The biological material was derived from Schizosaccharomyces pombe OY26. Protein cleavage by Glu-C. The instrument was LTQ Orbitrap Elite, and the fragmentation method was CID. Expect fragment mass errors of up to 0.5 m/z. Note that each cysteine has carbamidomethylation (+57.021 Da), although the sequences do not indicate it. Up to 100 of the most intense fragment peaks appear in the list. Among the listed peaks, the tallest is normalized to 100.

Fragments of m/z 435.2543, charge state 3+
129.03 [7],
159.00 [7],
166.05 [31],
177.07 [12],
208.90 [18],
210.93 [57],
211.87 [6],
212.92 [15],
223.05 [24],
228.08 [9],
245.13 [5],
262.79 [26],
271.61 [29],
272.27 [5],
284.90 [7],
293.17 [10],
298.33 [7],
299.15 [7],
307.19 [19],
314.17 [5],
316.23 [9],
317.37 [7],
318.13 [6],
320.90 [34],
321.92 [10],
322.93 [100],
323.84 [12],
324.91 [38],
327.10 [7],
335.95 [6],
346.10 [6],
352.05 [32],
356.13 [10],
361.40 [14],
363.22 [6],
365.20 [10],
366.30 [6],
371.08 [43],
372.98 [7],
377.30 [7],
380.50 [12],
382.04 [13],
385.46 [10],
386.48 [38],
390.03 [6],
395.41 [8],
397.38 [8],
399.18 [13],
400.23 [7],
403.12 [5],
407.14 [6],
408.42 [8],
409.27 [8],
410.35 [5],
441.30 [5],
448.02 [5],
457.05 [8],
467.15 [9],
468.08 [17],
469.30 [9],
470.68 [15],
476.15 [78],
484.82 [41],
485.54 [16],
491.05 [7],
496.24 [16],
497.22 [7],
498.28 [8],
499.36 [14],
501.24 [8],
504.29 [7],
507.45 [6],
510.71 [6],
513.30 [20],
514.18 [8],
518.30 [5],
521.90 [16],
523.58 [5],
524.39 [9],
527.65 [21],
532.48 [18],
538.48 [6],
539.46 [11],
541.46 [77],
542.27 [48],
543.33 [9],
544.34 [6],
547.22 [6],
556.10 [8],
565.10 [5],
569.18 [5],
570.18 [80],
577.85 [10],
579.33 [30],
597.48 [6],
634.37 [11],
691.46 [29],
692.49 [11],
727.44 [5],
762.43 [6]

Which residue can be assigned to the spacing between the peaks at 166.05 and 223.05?
Observed difference: 57.00. Matching residue: glycine (G). Residue mass: 57.02.

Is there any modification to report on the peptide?
No modification to report.

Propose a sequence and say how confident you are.
#1 ARAKDAGGKILGF | 99%

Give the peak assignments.
ion	m/z
y1+	166.05
y2+	223.05
b2+	228.08
b5++	271.61
b3+	299.15
b6++	307.19
y8++	382.04
b10++	484.82
b11++	541.46
b12++	570.18
y6+	634.37
y7+	691.46
y7+ isotope	692.49
b8+	727.44
y8+	762.43

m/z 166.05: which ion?
At m/z 166.05: y1+, corresponding to the last residue (F), charge 1+.

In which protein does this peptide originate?
Small ribosomal subunit protein uS8A (rps2201, P0CT58), residues 116 to 128.

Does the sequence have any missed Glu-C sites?
It has none.

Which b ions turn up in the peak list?
b2, b3, b5, b6, b8, b10, b11 and b12.